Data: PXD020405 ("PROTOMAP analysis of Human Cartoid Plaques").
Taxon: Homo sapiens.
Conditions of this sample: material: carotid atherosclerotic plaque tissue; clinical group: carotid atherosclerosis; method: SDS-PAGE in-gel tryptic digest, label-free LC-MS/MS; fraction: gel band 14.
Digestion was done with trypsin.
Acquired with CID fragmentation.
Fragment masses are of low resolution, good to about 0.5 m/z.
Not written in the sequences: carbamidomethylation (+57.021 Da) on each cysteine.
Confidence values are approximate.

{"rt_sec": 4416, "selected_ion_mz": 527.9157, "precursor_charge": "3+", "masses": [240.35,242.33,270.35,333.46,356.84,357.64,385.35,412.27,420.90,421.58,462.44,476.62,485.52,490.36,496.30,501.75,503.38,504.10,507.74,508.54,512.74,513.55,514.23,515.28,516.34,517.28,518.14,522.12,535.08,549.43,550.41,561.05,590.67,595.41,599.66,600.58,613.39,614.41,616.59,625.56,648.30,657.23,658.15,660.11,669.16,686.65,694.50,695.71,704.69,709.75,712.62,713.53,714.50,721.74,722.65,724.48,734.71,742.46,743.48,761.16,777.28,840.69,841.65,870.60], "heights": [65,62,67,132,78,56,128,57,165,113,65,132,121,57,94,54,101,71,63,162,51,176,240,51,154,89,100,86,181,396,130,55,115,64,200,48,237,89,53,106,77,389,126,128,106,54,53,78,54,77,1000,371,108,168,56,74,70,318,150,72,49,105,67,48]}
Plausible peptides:
1) GT[-18.0106]EDEVEKYSESVK [fair]
2) GTE[-18.0106]DEVEKYSESVK [speculative]
From protein: Tropomyosin beta chain (TPM2, P07951); Location: 52-65; Protein's organism: Homo sapiens; Neutral mass: 1580.725 Da
Assigned peaks for the leading candidate: y6 (712.62), y5 (549.43), y11^2 (657.23), y6 M+1 (713.53), b7 (742.46), b5 (514.23), b6 (613.39), y10^2 (599.66), y9^2 (535.08), y12^2 (721.74), y7^2 (420.90), b9-H2O^2 (508.54), b7 M+1 (743.48), y3 (333.46), y5 M+1 (550.41), b12-H2O^2 (660.11), b4 (385.35), y8^2 (485.52), b11^2 (625.56), b12^2 (669.16), y7 (840.69), b5-H2O (496.30), b6 M+1 (614.41), p-H2O^3 (522.12), y7 M+1 (841.65), b3 (270.35), y4 (462.44), b6-H2O (595.41), a3 (242.33), b10^2 (561.05), y6-H2O (694.50), b5 M+1 (515.28), b8 (870.60)